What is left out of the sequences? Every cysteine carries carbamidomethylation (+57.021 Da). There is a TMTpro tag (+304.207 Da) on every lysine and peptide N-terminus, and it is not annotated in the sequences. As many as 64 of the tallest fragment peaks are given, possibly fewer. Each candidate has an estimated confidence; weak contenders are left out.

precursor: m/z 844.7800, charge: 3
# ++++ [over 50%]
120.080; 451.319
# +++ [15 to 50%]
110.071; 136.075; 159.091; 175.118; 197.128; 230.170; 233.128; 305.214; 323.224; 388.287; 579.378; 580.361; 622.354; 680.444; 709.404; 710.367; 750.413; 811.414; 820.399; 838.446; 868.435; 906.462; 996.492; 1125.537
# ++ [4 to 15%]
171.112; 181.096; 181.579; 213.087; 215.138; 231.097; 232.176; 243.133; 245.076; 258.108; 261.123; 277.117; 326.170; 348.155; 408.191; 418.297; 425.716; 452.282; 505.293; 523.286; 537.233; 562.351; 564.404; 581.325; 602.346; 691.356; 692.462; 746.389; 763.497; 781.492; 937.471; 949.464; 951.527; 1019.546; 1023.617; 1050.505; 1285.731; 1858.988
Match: FEETGQELTELLEEEK
Match confidence: 0.99
Elemental formula: C99[13C]14H180N20[15N]4O40
Calculated monoisotopic mass: 2531.3140 Da
Error: +1.7 ppm
Intensity explained: 41%
Backbone bonds with an ion: 12 of 15
Measured neutral mass: 2531.318 Da
Annotation:
451.319	y1
120.080	F immonium
1125.537	b7
710.367	b3
305.214	tag ion
811.414	b4
996.492	b6
580.361	y2
868.435	b5
838.446	y4
709.404	y3
562.351	y2-H2O
581.325	b2
452.282	b1
951.527	y5

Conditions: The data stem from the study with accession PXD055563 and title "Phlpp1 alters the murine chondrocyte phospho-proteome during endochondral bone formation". Derived from Mus musculus. Conditions of this sample: material: chondrocytes; extract: total protein (unenriched); fraction: 02. Cleaved with trypsin. The peptides were measured on Orbitrap Fusion Lumos.